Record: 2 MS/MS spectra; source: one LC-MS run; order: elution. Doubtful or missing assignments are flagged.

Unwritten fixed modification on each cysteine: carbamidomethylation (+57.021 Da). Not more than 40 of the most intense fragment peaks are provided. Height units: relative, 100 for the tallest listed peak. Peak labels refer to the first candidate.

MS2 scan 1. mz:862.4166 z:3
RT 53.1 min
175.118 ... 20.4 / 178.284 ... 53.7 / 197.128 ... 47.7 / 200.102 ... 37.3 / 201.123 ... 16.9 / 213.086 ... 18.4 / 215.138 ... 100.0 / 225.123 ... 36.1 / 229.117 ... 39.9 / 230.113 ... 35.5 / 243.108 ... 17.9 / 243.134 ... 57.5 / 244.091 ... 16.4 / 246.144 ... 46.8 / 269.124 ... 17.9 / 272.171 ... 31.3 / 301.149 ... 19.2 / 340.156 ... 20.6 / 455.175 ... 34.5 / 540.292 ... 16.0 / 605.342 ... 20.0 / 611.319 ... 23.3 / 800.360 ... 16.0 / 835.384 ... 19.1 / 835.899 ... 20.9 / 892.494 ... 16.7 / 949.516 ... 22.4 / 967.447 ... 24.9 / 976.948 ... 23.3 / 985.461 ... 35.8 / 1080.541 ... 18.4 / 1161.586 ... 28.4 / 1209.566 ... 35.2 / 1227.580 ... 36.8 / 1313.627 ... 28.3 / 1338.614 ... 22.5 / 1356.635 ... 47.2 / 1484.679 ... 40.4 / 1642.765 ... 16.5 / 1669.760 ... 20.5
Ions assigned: 246.144: y2 | 243.134: b2 | 985.461: b8 | 1227.580: b10 | 1356.635: b11 | 1484.679: b12 | 1669.760: b15 | 835.384: b15++ | 229.117: y2-NH3 | 225.123: b2-H2O | 455.175: b4-H2O | 967.447: b8-H2O | 1080.541: b9-H2O | 1209.566: b10-H2O | 1338.614: b11-H2O | 976.948: b18-NH3++ | 215.138: a2 | 200.102: int QA | 230.113: int TQ | 243.108: int QGG | 244.091: int NE | 301.149: int ATQ
Peptide: ELDDLNERLEEQGGATQAQIELN
Probability correct: 0.90
Precursor mass error: +1.0 ppm; Bond coverage: 7 of 22; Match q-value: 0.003; Peptide ends: one end was not made by the enzyme

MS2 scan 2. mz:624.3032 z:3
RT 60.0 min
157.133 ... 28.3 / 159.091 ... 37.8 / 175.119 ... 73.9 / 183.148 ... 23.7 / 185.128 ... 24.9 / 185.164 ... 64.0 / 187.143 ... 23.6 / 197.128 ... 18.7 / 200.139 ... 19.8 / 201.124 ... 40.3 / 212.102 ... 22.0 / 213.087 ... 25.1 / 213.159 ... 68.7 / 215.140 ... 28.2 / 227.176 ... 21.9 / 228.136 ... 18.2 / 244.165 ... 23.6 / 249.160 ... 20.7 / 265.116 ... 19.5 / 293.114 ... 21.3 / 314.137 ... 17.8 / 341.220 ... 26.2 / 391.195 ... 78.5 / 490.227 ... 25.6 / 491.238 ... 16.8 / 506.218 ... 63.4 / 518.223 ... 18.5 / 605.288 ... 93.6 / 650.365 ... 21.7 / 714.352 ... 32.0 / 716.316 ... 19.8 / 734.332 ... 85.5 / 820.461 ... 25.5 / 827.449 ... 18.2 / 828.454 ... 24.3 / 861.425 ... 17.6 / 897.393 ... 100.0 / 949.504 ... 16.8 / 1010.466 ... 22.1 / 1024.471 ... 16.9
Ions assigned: no assignments
Peptide: no confident match

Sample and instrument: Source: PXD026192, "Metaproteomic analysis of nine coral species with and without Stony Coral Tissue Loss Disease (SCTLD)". Coral skeleton with tissue was lysed in 5% SDS by brushing and tip sonication, then reduced (DTT), alkylated (CAA) and trypsin-digested on micro S-traps; label-free bottom-up LC-MS/MS on an Orbitrap Fusion Lumos. Sample details: organism: Dichocoenia stokesii; material: coral nubbin (tissue with skeleton). Proteolysis: trypsin. The measurements were made on Orbitrap Fusion Lumos.